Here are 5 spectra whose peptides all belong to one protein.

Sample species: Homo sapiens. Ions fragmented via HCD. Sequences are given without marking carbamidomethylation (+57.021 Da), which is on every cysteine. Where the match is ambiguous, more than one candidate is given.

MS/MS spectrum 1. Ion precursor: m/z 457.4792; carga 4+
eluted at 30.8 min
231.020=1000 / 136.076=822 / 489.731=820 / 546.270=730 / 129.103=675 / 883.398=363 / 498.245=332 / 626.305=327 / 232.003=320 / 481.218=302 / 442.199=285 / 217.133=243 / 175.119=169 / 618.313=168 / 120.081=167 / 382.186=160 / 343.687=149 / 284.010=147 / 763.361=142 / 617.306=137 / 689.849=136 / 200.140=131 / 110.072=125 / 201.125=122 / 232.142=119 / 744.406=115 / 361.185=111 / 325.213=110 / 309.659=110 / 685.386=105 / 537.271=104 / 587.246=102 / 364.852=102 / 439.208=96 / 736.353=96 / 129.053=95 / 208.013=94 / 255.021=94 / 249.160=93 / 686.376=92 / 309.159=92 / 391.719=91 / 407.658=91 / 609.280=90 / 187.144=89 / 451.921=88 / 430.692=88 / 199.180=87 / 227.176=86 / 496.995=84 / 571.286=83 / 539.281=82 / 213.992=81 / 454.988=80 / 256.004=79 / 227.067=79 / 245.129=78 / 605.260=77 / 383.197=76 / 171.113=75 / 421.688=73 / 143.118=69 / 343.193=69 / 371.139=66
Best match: YPSTSSLLTNHQHEGR
Certainty: secure, 99%
Also possible: none in contention
Assigned peaks:
110.072 → H immonium
136.076 → Y immonium
175.119 → y1
199.180 → internal LL-CO
201.125 → internal SL
227.176 → internal LL
232.142 → y2
361.185 → y3
382.186 → y6++
430.692 → y7-NH3++
439.208 → y7++
481.218 → y4-NH3
489.731 → y8++
498.245 → y4
537.271 → y9-H2O++
546.270 → y9++
605.260 → b6-H2O
609.280 → y5-NH3
626.305 → y5
689.849 → y12++
736.353 → b7
763.361 → y6

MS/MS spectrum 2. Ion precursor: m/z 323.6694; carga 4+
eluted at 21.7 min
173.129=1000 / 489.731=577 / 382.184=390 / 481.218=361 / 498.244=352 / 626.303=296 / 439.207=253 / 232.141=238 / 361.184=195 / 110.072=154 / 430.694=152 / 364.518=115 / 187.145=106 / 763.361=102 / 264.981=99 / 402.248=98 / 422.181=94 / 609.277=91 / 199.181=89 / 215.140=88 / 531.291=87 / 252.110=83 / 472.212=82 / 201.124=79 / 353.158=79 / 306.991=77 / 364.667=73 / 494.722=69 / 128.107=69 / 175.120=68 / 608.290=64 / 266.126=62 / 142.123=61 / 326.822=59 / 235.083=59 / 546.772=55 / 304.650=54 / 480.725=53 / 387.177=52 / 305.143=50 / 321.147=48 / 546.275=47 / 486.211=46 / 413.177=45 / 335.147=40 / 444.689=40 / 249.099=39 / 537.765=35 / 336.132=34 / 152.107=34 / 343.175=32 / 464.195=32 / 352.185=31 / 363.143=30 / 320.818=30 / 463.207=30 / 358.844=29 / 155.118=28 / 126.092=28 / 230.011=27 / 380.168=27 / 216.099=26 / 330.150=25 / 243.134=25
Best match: SLLTNHQHEGR
Certainty: secure, 99%
Also possible: none in contention
Assigned peaks:
110.072 → H immonium
173.129 → a2
175.120 → y1
187.145 → internal LT-CO
201.124 → b2
215.140 → internal LT
216.099 → internal TN
232.141 → y2
252.110 → internal NH
266.126 → internal HQ
304.650 → y5-H2O++
305.143 → y5-NH3++
326.822 → y8+++
335.147 → internal TNH-H2O
343.175 → y3-H2O
353.158 → internal TNH
361.184 → y3
364.518 → y9+++
380.168 → internal NHQ
382.184 → y6++
430.694 → y7-NH3++
439.207 → y7++
480.725 → y8-H2O++
481.218 → y4-NH3
489.731 → y8++
498.244 → y4
537.765 → y9-NH3++
546.275 → y9++
546.772 → y9++ isotope
608.290 → y5-H2O
609.277 → y5-NH3
626.303 → y5
763.361 → y6

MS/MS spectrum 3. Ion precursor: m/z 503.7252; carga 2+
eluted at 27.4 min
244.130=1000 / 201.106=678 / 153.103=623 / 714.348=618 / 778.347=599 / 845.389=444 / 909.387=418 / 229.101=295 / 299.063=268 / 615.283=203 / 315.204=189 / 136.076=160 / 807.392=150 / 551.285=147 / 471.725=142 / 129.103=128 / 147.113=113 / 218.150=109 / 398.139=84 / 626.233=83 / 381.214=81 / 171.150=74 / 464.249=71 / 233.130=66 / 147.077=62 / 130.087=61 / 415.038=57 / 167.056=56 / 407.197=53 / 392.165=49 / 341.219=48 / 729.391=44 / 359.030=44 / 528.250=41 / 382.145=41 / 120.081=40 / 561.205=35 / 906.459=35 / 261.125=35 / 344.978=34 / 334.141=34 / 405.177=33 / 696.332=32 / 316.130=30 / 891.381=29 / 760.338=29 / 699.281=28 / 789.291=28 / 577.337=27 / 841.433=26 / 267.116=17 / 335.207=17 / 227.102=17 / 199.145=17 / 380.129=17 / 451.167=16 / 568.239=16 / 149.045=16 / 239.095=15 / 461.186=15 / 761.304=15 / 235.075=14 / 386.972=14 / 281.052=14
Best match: PMYSM[Oxidation]YAK
Certainty: secure, 99%
Also possible: none in contention
Assigned peaks:
129.103 → y1-H2O
130.087 → y1-NH3
136.076 → Y immonium
147.113 → y1
201.106 → a2
218.150 → y2
229.101 → b2
380.129 → internal YSM[Oxidation]-H2O
381.214 → y3
382.145 → internal MYS
392.165 → b3
398.139 → internal YSM[Oxidation]
461.186 → b4-H2O
464.249 → y4-CH4SO
471.725 → precursor-CH4SO++
528.250 → y4
551.285 → y5-CH4SO
561.205 → internal YSM[Oxidation]Y
615.283 → y5
626.233 → b5
714.348 → y6-CH4SO
760.338 → y6-H2O
761.304 → a6
778.347 → y6
789.291 → b6
845.389 → y7-CH4SO
891.381 → y7-H2O
909.387 → y7

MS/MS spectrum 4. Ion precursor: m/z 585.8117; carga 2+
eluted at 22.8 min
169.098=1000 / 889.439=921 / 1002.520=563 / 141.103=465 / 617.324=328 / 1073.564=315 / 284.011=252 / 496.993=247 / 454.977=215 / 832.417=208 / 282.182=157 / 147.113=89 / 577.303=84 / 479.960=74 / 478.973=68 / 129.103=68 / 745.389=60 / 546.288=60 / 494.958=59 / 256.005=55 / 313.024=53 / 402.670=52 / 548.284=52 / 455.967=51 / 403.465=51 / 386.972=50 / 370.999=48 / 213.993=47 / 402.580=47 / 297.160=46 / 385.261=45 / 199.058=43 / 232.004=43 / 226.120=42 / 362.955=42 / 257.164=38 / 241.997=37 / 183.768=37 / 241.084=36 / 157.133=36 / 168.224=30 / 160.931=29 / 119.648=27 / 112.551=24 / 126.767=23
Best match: PAIGSQAAEQAK
Certainty: secure, 99%
Also possible: none in contention
Assigned peaks:
129.103 → y1-H2O
141.103 → a2
147.113 → y1
169.098 → b2
282.182 → b3
546.288 → y5
577.303 → precursor-NH3++
617.324 → y6
745.389 → y7
832.417 → y8
889.439 → y9
1002.520 → y10
1073.564 → y11

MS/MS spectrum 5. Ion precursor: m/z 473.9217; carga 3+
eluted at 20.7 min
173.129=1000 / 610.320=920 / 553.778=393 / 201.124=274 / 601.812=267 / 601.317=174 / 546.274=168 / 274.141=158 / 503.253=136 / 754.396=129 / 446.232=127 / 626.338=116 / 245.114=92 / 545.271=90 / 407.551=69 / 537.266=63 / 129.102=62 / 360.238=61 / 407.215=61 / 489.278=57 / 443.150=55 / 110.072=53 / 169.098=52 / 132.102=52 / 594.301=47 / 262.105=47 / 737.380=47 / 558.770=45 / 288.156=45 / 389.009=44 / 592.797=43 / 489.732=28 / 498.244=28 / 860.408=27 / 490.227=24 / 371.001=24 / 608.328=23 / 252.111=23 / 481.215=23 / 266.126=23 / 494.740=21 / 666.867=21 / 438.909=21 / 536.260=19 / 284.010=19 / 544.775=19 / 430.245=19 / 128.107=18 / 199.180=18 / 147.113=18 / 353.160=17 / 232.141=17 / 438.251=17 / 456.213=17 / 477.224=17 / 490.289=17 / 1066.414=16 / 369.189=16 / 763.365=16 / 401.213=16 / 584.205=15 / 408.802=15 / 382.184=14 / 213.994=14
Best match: SLLTNHQHEGRK
Certainty: secure, 99%
Also possible: none in contention
Assigned peaks:
110.072 → H immonium
129.102 → y1-H2O
147.113 → y1
173.129 → a2
201.124 → b2
252.111 → internal NH
266.126 → internal HQ
353.160 → internal TNH
360.238 → y3
369.189 → y6-NH3++
407.215 → y10+++
407.551 → y10+++ isotope
446.232 → y7++
481.215 → internal TNHQ
489.278 → y4
494.740 → y8-NH3++
503.253 → y8++
544.775 → y9-H2O++
553.778 → y9++
601.317 → y10-H2O++
601.812 → y10-NH3++
608.328 → y5-H2O
610.320 → y10++
626.338 → y5
666.867 → y11++
754.396 → y6

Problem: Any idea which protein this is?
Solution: Signal transducing adapter molecule 1 (STAM, Q92783).

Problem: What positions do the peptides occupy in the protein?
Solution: PAIGSQAAEQAK (143-154), YPSTSSLLTNHQHEGR (198-213), SLLTNHQHEGR (203-213), SLLTNHQHEGRK (203-214), PMYSMYAK (379-386).

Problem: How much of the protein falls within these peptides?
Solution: Together they cover 37 out of 540 residues (7%).